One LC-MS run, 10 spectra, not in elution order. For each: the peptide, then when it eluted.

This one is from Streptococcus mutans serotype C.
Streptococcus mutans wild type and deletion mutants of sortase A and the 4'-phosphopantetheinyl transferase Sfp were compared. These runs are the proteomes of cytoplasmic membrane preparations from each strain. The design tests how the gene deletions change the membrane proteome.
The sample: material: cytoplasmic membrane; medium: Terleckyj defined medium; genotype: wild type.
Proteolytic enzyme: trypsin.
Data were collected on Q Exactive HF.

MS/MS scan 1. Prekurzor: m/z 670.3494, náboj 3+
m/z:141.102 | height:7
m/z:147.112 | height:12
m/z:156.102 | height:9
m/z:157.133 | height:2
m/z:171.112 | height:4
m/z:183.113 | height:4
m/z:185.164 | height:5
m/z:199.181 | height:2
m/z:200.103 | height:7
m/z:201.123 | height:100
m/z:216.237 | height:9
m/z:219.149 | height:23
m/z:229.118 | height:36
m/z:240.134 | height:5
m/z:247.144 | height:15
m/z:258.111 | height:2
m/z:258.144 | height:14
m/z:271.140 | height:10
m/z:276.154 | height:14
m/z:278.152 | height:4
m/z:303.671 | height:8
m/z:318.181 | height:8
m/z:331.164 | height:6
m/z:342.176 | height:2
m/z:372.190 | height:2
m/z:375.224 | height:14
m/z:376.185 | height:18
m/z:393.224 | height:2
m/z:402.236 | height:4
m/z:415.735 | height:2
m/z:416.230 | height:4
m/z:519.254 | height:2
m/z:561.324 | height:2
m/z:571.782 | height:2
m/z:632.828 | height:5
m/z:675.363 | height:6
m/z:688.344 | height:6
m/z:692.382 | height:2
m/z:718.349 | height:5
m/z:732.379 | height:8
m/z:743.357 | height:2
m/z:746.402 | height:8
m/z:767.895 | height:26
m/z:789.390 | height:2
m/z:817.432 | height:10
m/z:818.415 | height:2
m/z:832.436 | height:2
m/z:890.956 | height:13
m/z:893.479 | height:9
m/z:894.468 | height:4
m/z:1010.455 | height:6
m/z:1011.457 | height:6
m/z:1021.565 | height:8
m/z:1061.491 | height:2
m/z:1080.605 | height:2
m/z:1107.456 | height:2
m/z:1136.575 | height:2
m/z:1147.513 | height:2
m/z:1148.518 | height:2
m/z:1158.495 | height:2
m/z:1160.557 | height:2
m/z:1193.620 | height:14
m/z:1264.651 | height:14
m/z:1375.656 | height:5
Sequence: DIFVAAQAGDKFANSVVEK (very high, 99%)
Interpreted peaks: y1 (147.112), internal-VA (171.112), internal-AQ (200.103), a2 (201.123), internal-FV-CO (219.149), b2 (229.118), internal-FV (247.144), y2-H2O (258.144), internal-AAQ (271.140), y2 (276.154), internal-FVA (318.181), internal-AAQA (342.176), y3 (375.224), b3 (376.185), y5 (561.324), y12++ (632.828), y6 (675.363), y13-NH3++ (688.344), y14++ (732.379), y7 (746.402), y15++ (767.895), y16++ (817.432), y17++ (890.956), y8 (893.479), y9 (1021.565), y10 (1136.575), y11 (1193.620), y12 (1264.651)
Retention time: 82.4 min

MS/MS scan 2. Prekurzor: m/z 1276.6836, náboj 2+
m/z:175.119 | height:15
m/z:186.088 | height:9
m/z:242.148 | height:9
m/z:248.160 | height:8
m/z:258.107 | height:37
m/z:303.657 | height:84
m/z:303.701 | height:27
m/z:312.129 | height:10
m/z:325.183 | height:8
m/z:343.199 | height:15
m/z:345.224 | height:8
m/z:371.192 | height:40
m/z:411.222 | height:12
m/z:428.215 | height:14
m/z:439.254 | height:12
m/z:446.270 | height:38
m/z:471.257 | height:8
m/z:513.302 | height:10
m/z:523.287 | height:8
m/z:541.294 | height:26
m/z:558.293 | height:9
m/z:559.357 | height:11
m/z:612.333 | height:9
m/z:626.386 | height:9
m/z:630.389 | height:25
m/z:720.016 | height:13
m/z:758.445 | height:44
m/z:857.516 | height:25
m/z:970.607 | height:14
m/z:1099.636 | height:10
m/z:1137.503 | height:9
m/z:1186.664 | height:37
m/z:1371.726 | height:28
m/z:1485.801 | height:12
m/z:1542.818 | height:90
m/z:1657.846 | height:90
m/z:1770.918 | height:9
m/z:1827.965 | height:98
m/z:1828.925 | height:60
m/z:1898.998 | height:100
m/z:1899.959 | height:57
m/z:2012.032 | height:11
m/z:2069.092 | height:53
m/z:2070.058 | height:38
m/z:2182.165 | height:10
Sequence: AGEIIGIAGIDGNGQSELVQAITGLR (very high, 99%)
Interpreted peaks: y1 (175.119), internal-GQ (186.088), internal-GIA (242.148), b3 (258.107), a4 (343.199), y3 (345.224), b4 (371.192), y4 (446.270), a6 (513.302), b6-H2O (523.287), b6 (541.294), y5 (559.357), y6 (630.389), y7 (758.445), y8 (857.516), y9 (970.607), y10 (1099.636), y11 (1186.664), y14 (1485.801), y15 (1542.818), y16 (1657.846), y17 (1770.918), y18 (1827.965), y19 (1898.998), y21 (2069.092), y22 (2182.165)
Retention time: 129.3 min

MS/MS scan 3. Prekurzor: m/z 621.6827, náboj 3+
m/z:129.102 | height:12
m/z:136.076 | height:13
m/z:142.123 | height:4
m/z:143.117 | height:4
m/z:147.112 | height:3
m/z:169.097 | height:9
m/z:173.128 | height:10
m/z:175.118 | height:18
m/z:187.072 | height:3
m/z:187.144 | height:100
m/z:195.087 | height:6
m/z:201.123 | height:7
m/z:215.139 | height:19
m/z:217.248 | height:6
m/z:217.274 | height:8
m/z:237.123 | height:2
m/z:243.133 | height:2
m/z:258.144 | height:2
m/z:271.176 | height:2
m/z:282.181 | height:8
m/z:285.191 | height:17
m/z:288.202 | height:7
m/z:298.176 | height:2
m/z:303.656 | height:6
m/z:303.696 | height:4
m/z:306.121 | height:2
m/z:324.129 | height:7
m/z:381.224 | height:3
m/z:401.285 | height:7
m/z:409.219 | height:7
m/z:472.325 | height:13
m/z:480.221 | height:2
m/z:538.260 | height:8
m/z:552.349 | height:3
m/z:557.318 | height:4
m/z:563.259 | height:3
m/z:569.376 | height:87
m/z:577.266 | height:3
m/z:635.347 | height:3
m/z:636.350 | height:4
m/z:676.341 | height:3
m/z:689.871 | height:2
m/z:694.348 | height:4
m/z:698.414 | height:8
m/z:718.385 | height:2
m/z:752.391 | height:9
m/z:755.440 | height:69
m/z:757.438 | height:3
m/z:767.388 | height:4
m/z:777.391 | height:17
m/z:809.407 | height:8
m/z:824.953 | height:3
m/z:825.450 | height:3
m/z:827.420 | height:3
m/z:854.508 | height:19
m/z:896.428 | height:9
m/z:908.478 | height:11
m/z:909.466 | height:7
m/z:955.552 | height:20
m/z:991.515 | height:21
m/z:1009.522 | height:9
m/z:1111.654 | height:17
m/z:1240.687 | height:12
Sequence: TITIGHEGVTVGEPAIIR (very high, 99%)
Interpreted peaks: internal-PA (169.097), internal-VT-CO (173.128), y1 (175.118), internal-EG (187.072), a2 (187.144), internal-GH (195.087), internal-VT (201.123), b2 (215.139), internal-GVT (258.144), y2-NH3 (271.176), internal-PAI (282.181), y5++ (285.191), y2 (288.202), b3-H2O (298.176), internal-GHE-H2O (306.121), internal-GHE (324.129), y3 (401.285), internal-TIGH (409.219), y4 (472.325), y5-NH3 (552.349), y5 (569.376), y6 (698.414), b7 (752.391), y7 (755.440), b8 (809.407), y16++ (824.953), y16++ 13C (825.450), y8 (854.508), b9 (908.478), y9 (955.552), b10-H2O (991.515), b10 (1009.522), y11 (1111.654), y12 (1240.687)
Retention time: 65.4 min

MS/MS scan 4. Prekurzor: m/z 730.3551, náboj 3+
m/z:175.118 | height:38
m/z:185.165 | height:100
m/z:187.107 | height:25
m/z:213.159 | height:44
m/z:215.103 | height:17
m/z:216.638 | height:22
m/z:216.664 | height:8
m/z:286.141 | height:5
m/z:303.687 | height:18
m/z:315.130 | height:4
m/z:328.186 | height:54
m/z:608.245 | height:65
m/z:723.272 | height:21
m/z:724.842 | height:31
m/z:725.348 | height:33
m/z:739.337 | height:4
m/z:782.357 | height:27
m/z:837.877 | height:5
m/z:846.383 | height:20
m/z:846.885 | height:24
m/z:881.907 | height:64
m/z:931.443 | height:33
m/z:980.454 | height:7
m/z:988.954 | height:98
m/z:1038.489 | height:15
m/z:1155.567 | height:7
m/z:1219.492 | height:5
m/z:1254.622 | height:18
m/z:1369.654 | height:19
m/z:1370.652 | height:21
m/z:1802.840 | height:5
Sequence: LVDVAQDVIIREDDC[Carbamidomethyl]GTDR (very high, 99%)
Interpreted peaks: y1 (175.118), a2 (185.165), internal-VD-CO (187.107), b2 (213.159), internal-VD (215.103), internal-DVA (286.141), internal-AQD (315.130), b3 (328.186), y5 (608.245), y6 (723.272), y12++ (724.842), y12++ 13C (725.348), y13++ (782.357), y14-NH3++ (837.877), y14++ (846.383), y14++ 13C (846.885), y15++ (881.907), y16++ (931.443), y17++ (988.954), y18++ (1038.489), y10-NH3 (1219.492)
Retention time: 66.5 min

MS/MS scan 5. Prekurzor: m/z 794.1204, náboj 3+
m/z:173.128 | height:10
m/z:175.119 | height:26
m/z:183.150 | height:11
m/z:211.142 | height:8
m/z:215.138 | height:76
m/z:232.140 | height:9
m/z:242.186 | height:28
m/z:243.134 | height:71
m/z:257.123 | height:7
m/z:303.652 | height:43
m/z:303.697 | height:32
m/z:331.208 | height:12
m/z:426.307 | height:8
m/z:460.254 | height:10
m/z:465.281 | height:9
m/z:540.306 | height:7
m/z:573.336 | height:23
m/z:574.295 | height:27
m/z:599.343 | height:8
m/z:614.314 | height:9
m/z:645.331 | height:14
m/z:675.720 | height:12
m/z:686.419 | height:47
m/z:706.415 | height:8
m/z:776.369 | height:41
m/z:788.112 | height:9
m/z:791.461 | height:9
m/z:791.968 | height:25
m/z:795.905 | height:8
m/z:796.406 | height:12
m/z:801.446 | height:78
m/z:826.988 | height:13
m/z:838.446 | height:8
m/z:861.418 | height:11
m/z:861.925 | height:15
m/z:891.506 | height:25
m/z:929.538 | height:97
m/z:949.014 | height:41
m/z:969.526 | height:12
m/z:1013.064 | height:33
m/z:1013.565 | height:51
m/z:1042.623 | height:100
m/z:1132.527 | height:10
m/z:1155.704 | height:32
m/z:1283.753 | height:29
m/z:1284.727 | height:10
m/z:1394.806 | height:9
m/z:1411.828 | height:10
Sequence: ELIKDEAGIQQIIKDLIEVGR (very high, 99%)
Interpreted peaks: y1 (175.119), a2 (215.138), y2 (232.140), internal-IK (242.186), b2 (243.134), internal-QQ (257.123), y3 (331.208), y4 (460.254), y8++ (465.281), y5 (573.336), b5 (599.343), y18+++ (675.720), y6 (686.419), y12++ (706.415), prec-H2O+++ (788.112), y14++ (791.461), y7 (801.446), y15++ (826.988), y16++ (891.506), y8 (929.538), y17++ (949.014), b9 (969.526), y18++ (1013.064), y18++ 13C (1013.565), y9 (1042.623), y10 (1155.704), y11 (1283.753), y12-NH3 (1394.806), y12 (1411.828)
Retention time: 127.0 min

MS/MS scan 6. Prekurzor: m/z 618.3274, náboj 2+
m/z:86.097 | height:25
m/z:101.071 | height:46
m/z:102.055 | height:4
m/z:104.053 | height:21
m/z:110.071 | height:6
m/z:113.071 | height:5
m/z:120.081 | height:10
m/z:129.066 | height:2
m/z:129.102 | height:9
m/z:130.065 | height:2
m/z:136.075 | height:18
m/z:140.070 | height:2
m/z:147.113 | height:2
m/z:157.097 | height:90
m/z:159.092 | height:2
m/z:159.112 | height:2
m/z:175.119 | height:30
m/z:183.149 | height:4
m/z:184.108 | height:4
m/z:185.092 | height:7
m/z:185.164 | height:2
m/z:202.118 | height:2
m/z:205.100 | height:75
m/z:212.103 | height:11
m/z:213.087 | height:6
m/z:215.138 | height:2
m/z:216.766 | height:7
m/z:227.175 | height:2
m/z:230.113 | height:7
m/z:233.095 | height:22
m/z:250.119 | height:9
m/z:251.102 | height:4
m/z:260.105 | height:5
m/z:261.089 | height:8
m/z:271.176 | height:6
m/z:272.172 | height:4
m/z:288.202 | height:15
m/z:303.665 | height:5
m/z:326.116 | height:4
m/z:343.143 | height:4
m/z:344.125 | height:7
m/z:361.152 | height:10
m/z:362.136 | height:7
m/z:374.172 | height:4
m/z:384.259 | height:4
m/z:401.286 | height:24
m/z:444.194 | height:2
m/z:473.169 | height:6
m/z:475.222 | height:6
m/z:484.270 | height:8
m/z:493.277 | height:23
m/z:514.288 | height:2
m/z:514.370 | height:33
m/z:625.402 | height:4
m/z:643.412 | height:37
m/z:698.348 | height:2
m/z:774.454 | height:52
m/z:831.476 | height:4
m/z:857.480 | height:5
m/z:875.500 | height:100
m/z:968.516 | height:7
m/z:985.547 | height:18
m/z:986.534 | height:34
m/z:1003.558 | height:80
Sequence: TMQTMEIILR (very high, 99%)
Interpreted peaks: imm. L/I (86.097), imm. Q (101.071), imm. E (102.055), imm. M (104.053), y1 (175.119), internal-QT-CO (202.118), a2 (205.100), internal-QT-H2O (212.103), internal-II (227.175), internal-QT (230.113), b2 (233.095), internal-MQ (260.105), internal-ME (261.089), y2-NH3 (271.176), y2 (288.202), b3-H2O (343.143), b3-NH3 (344.125), b3 (361.152), internal-TME (362.136), internal-MEI (374.172), y3-NH3 (384.259), y3 (401.286), b4-H2O (444.194), internal-TMEI (475.222), y8-H2O++ (493.277), y4 (514.370), y5-H2O (625.402), y5 (643.412), y6 (774.454), y7 (875.500), y8-H2O (985.547), y8-NH3 (986.534), y8 (1003.558)
Retention time: 71.0 min

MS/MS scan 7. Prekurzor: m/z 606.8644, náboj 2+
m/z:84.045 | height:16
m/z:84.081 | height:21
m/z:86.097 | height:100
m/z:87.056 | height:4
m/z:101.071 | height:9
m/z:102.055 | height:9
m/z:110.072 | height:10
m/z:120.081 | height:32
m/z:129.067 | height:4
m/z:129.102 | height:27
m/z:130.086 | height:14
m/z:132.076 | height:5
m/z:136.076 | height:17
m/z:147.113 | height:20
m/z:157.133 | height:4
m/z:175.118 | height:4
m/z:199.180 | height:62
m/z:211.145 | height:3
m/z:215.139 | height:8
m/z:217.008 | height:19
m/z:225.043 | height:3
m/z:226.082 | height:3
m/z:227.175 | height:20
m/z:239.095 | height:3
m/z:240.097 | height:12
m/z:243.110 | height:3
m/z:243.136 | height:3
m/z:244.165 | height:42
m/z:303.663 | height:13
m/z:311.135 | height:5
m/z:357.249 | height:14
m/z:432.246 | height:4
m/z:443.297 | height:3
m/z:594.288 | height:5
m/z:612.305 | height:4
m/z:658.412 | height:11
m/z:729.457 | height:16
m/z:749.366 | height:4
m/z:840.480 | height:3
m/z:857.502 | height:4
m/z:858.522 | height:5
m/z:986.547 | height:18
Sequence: LLEQASTILPK (very high, 99%)
Interpreted peaks: imm. E-H2O (84.045), imm. K-NH3 (84.081), imm. L/I (86.097), imm. Q (101.071), imm. E (102.055), y1-H2O (129.102), y1-NH3 (130.086), y1 (147.113), a2 (199.180), internal-LP (211.145), internal-TI (215.139), b2 (227.175), internal-LE (243.136), y2 (244.165), y3 (357.249), y6 (658.412), y8-NH3 (840.480), y8 (857.502), y9 (986.547)
Retention time: 63.4 min

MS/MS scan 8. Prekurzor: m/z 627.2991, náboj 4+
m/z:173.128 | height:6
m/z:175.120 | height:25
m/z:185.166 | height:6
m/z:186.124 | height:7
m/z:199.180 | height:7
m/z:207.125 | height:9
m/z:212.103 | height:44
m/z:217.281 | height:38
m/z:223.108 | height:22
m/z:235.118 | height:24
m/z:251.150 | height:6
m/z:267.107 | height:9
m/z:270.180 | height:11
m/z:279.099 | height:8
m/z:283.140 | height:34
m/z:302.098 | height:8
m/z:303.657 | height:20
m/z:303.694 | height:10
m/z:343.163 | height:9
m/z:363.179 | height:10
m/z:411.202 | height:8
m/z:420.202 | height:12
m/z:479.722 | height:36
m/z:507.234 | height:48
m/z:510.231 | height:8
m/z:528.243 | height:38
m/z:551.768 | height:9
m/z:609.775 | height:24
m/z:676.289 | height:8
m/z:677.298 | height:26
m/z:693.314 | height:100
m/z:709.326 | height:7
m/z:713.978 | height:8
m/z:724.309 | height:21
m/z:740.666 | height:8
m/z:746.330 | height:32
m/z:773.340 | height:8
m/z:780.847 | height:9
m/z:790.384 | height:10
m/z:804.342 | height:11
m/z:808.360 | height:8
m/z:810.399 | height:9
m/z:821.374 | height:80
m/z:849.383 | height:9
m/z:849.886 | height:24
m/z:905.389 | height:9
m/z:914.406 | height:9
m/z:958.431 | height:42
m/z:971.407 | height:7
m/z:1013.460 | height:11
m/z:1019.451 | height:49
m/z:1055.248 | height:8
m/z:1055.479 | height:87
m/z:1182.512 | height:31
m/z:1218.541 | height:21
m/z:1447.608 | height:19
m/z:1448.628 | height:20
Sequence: VGIPNAQEHINDYPHQWSGGMR (very high, 99%)
Interpreted peaks: y1 (175.120), internal-PH-CO (207.125), internal-PN (212.103), internal-PH (235.118), internal-HI (251.150), internal-EH (267.107), b3 (270.180), internal-DY (279.099), internal-PNA (283.140), internal-IND (343.163), y3 (363.179), y4 (420.202), y8++ (479.722), y5 (507.234), y9++ (528.243), y10++ (609.775), y6-NH3 (676.289), internal-PNAQEH (677.298), y6 (693.314), y18+++ (713.978), y12++ (724.309), y19+++ (746.330), y13++ (780.847), y7-NH3 (804.342), y7 (821.374), y14++ (849.383), y15-NH3++ (905.389), y8 (958.431), y17++ (1013.460), y9 (1055.479), y10 (1218.541), y12 (1447.608)
Retention time: 58.2 min

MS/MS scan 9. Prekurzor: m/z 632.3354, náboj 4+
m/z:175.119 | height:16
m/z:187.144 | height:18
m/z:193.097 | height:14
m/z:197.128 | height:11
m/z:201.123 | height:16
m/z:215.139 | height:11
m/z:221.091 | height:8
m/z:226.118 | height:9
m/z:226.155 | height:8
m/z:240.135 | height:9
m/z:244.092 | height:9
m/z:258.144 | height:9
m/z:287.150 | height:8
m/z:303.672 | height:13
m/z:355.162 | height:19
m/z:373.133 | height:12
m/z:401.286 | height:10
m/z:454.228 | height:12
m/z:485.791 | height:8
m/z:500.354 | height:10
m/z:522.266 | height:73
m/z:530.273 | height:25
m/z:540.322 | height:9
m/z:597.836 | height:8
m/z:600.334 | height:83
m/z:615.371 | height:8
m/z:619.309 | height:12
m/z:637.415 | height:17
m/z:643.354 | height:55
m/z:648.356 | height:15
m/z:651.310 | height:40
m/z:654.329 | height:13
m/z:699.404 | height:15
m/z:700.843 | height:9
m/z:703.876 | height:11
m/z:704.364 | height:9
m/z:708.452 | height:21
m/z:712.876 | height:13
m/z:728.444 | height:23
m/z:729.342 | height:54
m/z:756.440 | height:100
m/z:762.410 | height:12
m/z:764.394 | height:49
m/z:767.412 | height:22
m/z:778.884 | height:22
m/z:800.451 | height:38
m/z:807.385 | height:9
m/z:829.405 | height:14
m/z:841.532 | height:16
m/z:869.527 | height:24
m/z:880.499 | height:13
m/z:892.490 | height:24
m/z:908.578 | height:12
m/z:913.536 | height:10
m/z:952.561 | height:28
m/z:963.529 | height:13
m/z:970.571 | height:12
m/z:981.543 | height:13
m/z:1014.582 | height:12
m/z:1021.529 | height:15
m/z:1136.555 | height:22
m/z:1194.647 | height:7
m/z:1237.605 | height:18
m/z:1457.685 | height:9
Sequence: FRPELLITVGYTDEKIEPSYR (very high, 99%)
Interpreted peaks: y1 (175.119), internal-IT-CO (187.144), internal-GY-CO (193.097), internal-IT-H2O (197.128), internal-TV (201.123), internal-IT (215.139), internal-GY (221.091), internal-EK-H2O (240.135), internal-EK (258.144), b2-NH3 (287.150), b8++ (485.791), y4 (522.266), b4 (530.273), y10++ (619.309), b5 (643.354), y5 (651.310), y11++ (700.843), a6 (728.444), y12++ (729.342), b6 (756.440), y6 (764.394), y13++ (778.884), y14++ (829.405), a7 (841.532), b7 (869.527), y7 (892.490), b8-H2O (952.561), b8 (970.571), y8 (1021.529), y9 (1136.555), y10 (1237.605), y12 (1457.685)
Probably mixed in: APKPMELLTITVPQEVK [z=3] - y5 (600.334), b6 (654.329), y6 (699.404), b7 (767.412), y7 (800.451), b8 (880.499), y8 (913.536), b9 (981.543), y9 (1014.582)
Retention time: 82.8 min

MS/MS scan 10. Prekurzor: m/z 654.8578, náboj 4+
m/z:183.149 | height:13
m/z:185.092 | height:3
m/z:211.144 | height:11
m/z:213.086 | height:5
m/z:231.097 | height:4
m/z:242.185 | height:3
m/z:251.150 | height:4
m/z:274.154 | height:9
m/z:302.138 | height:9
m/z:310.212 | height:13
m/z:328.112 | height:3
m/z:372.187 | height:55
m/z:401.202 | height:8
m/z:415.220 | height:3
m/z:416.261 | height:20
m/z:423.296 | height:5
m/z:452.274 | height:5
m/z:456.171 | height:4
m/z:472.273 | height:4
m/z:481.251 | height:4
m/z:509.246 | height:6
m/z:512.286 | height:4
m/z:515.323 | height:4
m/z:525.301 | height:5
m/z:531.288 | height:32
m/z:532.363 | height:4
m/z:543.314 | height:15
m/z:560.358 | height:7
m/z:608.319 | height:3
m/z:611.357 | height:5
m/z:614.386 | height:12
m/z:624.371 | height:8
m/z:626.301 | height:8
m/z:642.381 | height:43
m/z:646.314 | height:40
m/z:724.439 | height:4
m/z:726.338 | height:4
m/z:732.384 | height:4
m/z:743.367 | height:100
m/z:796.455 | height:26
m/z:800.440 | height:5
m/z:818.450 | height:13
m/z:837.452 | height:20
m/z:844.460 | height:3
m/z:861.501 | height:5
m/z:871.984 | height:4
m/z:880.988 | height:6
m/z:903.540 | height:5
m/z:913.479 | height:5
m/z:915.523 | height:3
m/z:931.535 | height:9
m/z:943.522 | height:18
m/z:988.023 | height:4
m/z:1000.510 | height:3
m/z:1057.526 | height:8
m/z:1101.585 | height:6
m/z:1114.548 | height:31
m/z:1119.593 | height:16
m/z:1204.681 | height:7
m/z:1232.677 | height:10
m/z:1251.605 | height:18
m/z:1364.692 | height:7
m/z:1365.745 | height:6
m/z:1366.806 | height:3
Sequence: KLTEAVPGFPIVLHGGSGIPDDQIR (very high, 99%)
Interpreted peaks: internal-PI-CO (183.149), internal-PD-CO (185.092), internal-PI (211.144), internal-PD (213.086), internal-TE (231.097), b2 (242.185), internal-LH (251.150), internal-PIV (310.212), internal-PDD (328.112), y6++ (372.187), internal-TEAV (401.202), internal-LTEA (415.220), y3 (416.261), internal-PIVL (423.296), internal-PDDQ (456.171), b4 (472.273), internal-PGFPI (512.286), b5-H2O (525.301), y4 (531.288), b5 (543.314), internal-PIVLH (560.358), internal-PGFPIV (611.357), a6 (614.386), b6-H2O (624.371), y12++ (626.301), b6 (642.381), y5 (646.314), y6-NH3 (726.338), y14++ (732.384), y6 (743.367), b8 (796.455), b16-NH3++ (800.440), y16++ (837.452), b18-H2O++ (871.984), b18++ (880.988), y8 (913.479), a9 (915.523), b9 (943.522), y19++ (988.023), y9 (1000.510), y10 (1057.526), y11 (1114.548), y12 (1251.605), y13 (1364.692)
Retention time: 82.5 min